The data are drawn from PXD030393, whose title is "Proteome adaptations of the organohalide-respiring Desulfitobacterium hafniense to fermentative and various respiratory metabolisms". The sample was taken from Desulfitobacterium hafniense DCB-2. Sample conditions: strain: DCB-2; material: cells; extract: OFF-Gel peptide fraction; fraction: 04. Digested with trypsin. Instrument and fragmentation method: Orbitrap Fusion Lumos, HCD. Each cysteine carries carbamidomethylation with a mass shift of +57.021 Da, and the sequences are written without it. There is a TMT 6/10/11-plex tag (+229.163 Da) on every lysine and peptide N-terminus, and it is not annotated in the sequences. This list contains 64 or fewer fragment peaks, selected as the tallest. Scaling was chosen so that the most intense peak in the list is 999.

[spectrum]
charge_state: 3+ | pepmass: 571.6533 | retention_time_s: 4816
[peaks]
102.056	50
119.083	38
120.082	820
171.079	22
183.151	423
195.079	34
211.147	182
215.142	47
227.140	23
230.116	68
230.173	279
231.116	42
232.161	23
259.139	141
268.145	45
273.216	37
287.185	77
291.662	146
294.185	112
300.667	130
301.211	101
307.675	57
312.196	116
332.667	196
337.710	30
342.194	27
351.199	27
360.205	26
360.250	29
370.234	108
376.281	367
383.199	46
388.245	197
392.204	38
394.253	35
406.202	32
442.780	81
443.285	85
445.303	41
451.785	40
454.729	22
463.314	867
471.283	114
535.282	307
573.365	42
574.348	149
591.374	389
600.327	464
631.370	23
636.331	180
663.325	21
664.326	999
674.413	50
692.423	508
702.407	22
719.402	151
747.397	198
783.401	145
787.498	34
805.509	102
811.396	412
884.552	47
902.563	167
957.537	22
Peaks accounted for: y1+ (376.281); y2+ (463.314); y2++ (232.161); y3+ (591.374); y4+ (692.423); y5+ (805.509); y6+ (902.563); y6++ (451.785); b1+ (301.211); b2+ (388.245); b3+ (535.282); b4+ (664.326); b5+ (811.396); y2-H2O+ (445.303); y3-H2O+ (573.365); y3-NH3+ (574.348); y3-H2O++ (287.185); y4-H2O+ (674.413); y4-H2O++ (337.710); y5-H2O+ (787.498); y5-H2O++ (394.253); y6-H2O+ (884.552); y6-H2O++ (442.780); b2-H2O+ (370.234); b3-CH4SO+ (471.283); b4-CH4SO+ (600.327); b5-CH4SO+ (747.397); b7-CH4SO+ (957.537); a1+ (273.216); a2+ (360.250); a4+ (636.331); a5+ (783.401); internal PL-CO (183.151); internal PL (211.147); internal LT (215.142); internal TQ (230.116); internal PLT-H2O (294.185); internal PLT (312.196); imm. E (102.056); imm. F (120.082); whole tag (230.173); y6-H2O++ 13C (443.285)
Proposed peptide: ASM(+15.99)EFPLTQSK
Confidence: very strong
PTMs: oxidation on M3
Chemical formula: C70[13C]8H127N15[15N]2O23S
Share of listed intensity explained: 87%
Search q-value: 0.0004